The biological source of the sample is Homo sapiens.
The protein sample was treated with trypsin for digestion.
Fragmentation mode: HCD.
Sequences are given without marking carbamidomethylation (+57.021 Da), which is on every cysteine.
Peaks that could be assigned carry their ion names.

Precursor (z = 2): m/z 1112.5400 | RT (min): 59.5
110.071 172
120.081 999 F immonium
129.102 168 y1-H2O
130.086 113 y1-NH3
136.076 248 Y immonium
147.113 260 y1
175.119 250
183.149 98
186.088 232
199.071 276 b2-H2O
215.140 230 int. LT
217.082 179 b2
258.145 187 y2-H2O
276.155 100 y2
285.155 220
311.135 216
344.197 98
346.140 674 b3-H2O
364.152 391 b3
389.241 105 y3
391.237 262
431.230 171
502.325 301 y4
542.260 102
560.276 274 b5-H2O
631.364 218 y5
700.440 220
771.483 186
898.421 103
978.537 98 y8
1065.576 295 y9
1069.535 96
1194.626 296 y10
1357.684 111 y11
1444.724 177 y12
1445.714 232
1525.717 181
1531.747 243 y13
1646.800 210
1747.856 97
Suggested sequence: ESFLTNSSYESSFLELLEK selected as M+1
Match confidence: 0.60
Not ruled out: ESFLTN(deam)SSYESSFLELLEK (0.30)
The 1 Da shift has two readings: isotope or deamidation.
Protein match: Surfactant-associated protein 2 (SFTA2, Q6UW10) | Location: 32-50